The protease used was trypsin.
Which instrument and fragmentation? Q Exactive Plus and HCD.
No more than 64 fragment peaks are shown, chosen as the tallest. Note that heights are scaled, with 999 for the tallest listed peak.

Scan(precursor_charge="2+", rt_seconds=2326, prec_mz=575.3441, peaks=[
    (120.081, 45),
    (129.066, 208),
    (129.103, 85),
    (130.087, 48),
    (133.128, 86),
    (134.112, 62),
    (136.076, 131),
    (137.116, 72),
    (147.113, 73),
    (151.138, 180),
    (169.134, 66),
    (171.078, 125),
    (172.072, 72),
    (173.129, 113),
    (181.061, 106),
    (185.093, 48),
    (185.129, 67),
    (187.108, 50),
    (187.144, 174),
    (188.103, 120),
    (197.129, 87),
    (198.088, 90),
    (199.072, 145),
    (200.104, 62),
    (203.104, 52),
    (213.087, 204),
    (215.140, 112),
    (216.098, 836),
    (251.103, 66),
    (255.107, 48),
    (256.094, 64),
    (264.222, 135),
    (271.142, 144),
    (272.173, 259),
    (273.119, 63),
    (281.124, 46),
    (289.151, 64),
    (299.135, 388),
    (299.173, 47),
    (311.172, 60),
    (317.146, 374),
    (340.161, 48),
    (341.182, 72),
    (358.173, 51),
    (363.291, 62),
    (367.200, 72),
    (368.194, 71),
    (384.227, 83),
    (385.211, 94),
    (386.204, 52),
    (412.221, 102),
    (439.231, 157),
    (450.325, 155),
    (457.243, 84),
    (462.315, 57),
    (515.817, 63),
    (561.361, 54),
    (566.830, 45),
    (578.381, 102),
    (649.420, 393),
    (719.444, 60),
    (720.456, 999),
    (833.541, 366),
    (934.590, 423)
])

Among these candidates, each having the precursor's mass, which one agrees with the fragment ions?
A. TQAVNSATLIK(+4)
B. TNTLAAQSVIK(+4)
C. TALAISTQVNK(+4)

B, that is, TNTLAAQSVIK(+4).

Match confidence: 99%
Explained peaks: 151.138 [y1] | 264.222 [y2] | 363.291 [y3] | 450.325 [y4] | 578.381 [y5] | 649.420 [y6] | 720.456 [y7] | 833.541 [y8] | 934.590 [y9] | 216.098 [b2] | 317.146 [b3] | 133.128 [y1-H2O] | 134.112 [y1-NH3] | 561.361 [y5-NH3] | 515.817 [y10-H2O^2] | 198.088 [b2-H2O] | 199.072 [b2-NH3] | 299.135 [b3-H2O] | 412.221 [b4-H2O] | 188.103 [a2] | 289.151 [a3] | 566.830 [precursor-NH3^2] | 185.129 [internal LA] | 187.108 [internal SV] | 187.144 [internal TL-CO] | 197.129 [internal TL-H2O] | 200.104 [internal AQ] | 215.140 [internal TL] | 271.142 [internal AAQ] | 358.173 [internal AAQS] | 384.227 [internal LAAQ] | 386.204 [internal AQSV]